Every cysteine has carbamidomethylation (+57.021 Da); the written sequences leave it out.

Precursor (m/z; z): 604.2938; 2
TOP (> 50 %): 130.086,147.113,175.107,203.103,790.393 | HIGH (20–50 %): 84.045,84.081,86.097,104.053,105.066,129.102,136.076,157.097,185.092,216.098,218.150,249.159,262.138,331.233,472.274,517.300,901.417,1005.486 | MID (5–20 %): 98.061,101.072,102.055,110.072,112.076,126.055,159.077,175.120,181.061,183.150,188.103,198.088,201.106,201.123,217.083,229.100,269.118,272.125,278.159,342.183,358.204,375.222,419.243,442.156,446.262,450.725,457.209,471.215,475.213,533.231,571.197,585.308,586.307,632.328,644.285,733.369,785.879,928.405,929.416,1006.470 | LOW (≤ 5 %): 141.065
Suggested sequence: TTSQGTDADLAK
ID confidence: 99%
Chemical formula: C48H82N14O22
Calculated mass: 1206.5728 Da
Mass error: +0.2 ppm
Intensity explained: 69%
Backbone bonds with an ion: 9 of 11
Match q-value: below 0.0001
Peak labels:
y1-NH3: 130.086
a2: 175.107
y8: 790.393
b2: 203.103
y1: 147.113
imm L/I: 86.097
b2-H2O: 185.092
y1-H2O: 129.102
y10: 1005.486
imm K-NH3: 84.081
y3: 331.233
y5: 517.300
a3: 262.138
int SQ: 216.098
imm Q-NH3: 84.045
y2: 218.150
y9-NH3: 901.417
b3-H2O: 272.125
imm Q: 101.072
b5-H2O: 457.209
int GT: 159.077
y6: 632.328
y4: 446.262
b5: 475.213
y7: 733.369
int SQ-H2O: 198.088
y9-H2O^2+: 450.725
int SQ-CO: 188.103
int TD: 217.083
y2-NH3: 201.123
int GT-H2O: 141.065

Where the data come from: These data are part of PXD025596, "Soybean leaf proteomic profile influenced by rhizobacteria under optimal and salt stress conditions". The biological material was derived from Glycine max. Conditions of this sample: material: leaf; setting: growth chamber, vermiculite; time: 28 days after planting. The protease here was trypsin. The data come from Q Exactive HF.